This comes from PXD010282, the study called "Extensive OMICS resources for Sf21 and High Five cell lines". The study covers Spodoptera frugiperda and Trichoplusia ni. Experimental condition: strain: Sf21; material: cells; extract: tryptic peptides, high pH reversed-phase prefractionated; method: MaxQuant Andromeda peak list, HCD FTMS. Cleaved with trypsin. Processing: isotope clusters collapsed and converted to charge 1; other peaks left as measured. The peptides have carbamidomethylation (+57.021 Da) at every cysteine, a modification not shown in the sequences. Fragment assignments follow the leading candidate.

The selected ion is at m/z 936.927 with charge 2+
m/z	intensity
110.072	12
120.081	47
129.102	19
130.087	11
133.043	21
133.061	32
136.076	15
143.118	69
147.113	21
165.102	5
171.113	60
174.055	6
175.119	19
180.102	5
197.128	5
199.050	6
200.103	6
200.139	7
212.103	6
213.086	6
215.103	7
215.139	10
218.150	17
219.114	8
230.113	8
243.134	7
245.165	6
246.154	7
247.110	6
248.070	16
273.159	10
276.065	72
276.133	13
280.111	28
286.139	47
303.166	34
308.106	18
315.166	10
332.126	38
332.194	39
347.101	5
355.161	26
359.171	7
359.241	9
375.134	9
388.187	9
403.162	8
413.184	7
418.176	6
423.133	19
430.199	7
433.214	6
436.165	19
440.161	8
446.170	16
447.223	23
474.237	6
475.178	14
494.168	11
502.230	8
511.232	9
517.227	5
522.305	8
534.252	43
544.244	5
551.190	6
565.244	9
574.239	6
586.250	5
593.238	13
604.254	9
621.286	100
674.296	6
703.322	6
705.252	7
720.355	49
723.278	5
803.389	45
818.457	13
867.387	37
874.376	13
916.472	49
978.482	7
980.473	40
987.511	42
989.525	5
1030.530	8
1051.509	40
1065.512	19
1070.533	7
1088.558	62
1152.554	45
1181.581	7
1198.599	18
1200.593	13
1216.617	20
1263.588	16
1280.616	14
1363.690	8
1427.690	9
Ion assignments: y1 147.113; y2 218.150; y3 332.194; y4 447.223; y5 534.252; y6 621.286; y7 720.355; y8 867.387; y9 980.473; y10 1051.509; y11 1152.554; y12 1280.616; y13 1427.690; b2 171.113; b3 286.139; b4 446.170; b5 593.238; y1-H2O 129.102; y1-NH3 130.087; y2-H2O 200.139; y3-NH3 315.166; y5-NH3 517.227; y6-NH3 604.254; y7-NH3 703.322; y8-CH4SO 803.389; y9-CH4SO 916.472; y10-CH4SO 987.511; y11-CH4SO 1088.558; y12-CH4SO 1216.617; y12-NH3 1263.588; y13-CH4SO 1363.690; a2 143.118; a4 418.176; a5 565.244; int. QT-H2O 212.103; int. VD 215.103; int. M[Oxidation]V-CO 219.114; int. QT 230.113; int. M[Oxidation]V 247.110; int. DC-CO 248.070; int. DC 276.065; int. FQ 276.133; int. CF-CO 280.111; int. CF 308.106; int. VDC 375.134; int. DCF 423.133; int. TALM[Oxidation] 433.214; int. CFQ 436.165; int. DCFQ 551.190; F immonium 120.081; C(cam) immonium 133.043
Proposed peptides:
#1 AVDCFQTALM[Oxidation]VSSDNAK 0.99
Theoretical neutral mass: 1871.8393 Da | Explained intensity: 72% | Bond coverage: 15 of 16 | Protein's organism: Spodoptera frugiperda | Neutral mass: 1871.839 Da | Stretches of unproven order: A1-V2